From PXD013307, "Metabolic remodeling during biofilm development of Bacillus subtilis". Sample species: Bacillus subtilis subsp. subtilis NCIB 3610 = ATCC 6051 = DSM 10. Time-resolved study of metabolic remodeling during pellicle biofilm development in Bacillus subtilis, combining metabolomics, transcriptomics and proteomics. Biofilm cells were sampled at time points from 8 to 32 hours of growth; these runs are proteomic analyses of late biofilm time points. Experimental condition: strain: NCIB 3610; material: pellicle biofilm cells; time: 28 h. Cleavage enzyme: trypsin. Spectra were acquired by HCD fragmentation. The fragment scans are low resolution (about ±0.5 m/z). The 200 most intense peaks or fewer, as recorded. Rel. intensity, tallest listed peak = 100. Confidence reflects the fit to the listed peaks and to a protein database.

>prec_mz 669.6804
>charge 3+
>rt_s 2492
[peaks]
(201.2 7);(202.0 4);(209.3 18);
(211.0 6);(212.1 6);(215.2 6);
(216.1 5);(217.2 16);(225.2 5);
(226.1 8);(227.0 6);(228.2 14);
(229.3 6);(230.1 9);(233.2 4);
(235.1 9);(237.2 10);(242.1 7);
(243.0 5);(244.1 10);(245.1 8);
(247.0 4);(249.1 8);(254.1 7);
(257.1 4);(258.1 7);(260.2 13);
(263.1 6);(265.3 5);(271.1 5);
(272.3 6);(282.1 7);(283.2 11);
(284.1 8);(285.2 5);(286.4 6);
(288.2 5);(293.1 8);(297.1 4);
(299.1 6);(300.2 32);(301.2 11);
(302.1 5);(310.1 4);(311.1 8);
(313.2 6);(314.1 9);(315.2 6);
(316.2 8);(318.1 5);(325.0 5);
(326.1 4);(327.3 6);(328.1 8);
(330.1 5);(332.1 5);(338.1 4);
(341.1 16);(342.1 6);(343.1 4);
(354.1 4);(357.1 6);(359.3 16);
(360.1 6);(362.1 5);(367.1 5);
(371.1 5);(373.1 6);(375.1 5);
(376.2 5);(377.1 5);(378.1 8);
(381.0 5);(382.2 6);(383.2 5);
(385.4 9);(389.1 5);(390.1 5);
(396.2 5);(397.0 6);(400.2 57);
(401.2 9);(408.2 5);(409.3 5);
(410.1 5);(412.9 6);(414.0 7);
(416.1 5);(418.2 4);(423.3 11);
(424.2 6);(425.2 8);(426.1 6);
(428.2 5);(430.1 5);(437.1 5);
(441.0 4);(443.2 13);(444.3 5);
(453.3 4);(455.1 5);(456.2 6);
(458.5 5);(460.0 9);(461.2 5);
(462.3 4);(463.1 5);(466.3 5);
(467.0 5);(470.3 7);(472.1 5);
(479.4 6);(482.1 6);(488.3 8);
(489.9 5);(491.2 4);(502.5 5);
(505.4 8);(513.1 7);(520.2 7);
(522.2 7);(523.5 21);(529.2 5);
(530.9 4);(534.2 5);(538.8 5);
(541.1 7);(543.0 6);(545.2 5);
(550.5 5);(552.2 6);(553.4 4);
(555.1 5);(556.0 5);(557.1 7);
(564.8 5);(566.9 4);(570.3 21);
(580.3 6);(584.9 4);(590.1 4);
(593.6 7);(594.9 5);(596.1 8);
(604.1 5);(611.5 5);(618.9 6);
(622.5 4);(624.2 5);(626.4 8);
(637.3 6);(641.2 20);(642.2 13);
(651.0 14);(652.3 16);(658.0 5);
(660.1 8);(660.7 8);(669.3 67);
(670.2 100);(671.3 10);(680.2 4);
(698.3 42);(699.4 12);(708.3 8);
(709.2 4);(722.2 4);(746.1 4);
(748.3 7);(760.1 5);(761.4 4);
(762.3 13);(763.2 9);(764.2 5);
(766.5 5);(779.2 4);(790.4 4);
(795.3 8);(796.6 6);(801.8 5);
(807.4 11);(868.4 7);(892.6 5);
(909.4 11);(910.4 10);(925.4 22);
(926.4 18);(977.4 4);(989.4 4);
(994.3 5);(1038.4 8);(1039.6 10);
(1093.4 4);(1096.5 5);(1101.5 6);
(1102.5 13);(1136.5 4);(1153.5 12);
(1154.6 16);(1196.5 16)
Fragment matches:
228.2 → b2 or y2-H2O
257.1 → y5²⁺
359.3 → b3
400.2 → y4
401.2 → y4 isotope
488.3 → b4
513.1 → y5
570.3 → y6
641.2 → y7
680.2 → y8-H2O
698.3 → y8
699.4 → y8 isotope
807.4 → b7
868.4 → y10
925.4 → y11
977.4 → b9-H2O
1196.5 → b12
Ranking:
1. KVMEDGFSTSGGLGAGLPGVK - 99%
Modifications: none | Theoretical neutral mass: 2006.0143 Da | Error: +2.5 ppm | Bond coverage: 11 of 20 | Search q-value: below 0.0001 | Source protein: Serine/threonine-protein kinase RsbT (rsbT, P42411) | Precursor neutral mass: 2006.019 Da